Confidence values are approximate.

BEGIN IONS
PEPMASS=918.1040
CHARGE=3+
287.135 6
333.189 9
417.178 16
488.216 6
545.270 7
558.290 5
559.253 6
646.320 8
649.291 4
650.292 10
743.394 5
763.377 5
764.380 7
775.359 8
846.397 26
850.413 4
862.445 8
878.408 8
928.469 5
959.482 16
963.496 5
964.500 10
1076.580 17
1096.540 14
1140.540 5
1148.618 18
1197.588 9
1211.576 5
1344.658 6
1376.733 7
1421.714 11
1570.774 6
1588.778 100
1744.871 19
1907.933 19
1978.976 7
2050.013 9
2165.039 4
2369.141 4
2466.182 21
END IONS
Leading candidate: TGQPGFDAAYGVPFFTHLAETPDASR
ID confidence: very high, 99%
PTMs: none; Monoisotopic mass: 2751.2929 Da; Explained intensity: 71%; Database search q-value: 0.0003; Protein match: Multifunctional cyclase-dehydratase-3-O-methyl transferase TcmN (tcmN2, A0ABY3Z1Q4); Residues: 130-155; Neutral mass: 2751.290 Da
Fragment ions:
- b3, 287.14
- y3, 333.19
- internal PGFD, 417.18
- internal PGFDA, 488.22
- y5, 545.27
- internal PGFDAA, 559.25
- y6, 646.32
- internal PFFTHL, 743.39
- y7, 775.36
- y8, 846.40
- y9, 959.48
- y10, 1096.54
- y11, 1197.59
- y12, 1344.66
- y14-H2O, 1570.77
- y14, 1588.78
- y16, 1744.87
- y17, 1907.93
- y18, 1978.98
- y19, 2050.01
- y20, 2165.04
- y22, 2369.14
- y23, 2466.18

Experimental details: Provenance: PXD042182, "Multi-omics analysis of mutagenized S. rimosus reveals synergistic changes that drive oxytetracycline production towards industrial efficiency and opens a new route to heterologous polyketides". Source species: Streptomyces rimosus subsp. rimosus. Conditions of this sample: material: cells. enzyme=trypsin. Spectra were acquired on Q Exactive HF. The software merged each recognised isotope cluster into one peak at charge 1.